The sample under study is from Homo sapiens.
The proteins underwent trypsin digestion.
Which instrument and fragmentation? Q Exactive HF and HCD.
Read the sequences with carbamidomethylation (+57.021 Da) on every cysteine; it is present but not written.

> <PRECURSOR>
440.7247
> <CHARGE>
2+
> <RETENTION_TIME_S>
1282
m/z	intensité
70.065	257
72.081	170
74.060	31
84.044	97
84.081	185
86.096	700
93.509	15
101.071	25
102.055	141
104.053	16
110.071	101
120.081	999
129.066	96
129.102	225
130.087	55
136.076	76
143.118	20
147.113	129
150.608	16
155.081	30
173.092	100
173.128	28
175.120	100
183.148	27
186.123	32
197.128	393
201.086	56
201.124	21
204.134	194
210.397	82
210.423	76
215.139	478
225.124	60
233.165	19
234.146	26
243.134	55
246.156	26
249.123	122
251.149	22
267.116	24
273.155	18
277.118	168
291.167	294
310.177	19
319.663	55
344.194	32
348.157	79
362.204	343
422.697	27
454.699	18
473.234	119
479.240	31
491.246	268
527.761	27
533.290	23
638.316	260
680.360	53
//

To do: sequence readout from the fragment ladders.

Precursor (2+) at m/z 440.7247: neutral mass 879.435 Da.

The y series is read from the C-terminus and starts from water plus a proton (19.018):
y1 147.113: +128.095 = K
y2 234.146: +87.033 = S
y3 362.204: +128.058 = Q
y4 491.246: +129.042 = E
y5 638.316: +147.070 = F
Remaining mass between the last y ion and MH+: 242.13 = tentatively E + L/I, or K + N, order unknown

That gives {242.13}FEQSK; these steps do not settle the rest.

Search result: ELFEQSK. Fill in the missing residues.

Gap 242.13 -> EL (242.127)
Total: 879.434 Da calculated, 879.435 Da from the precursor.

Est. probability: 0.98
Explained peaks: y_1 +K (147.113), y_2 +S (234.146), y_3 +Q (362.204), y_4 +E (491.246), y_5 +F (638.316), y_5++ (319.663), b_2 +EL (243.134), y_1-H2O (129.102), y_1-NH3 (130.087), y_3-H2O (344.194), y_4-H2O (473.234), b_2-H2O (225.124), a_1 (102.055), a_2 (215.139), FE-CO internal (249.123), FE internal (277.118), Imm-E-H2O (84.044), Imm-K-NH3 (84.081), Imm-L/I (86.096), Imm-Q (101.071), Imm-F (120.081)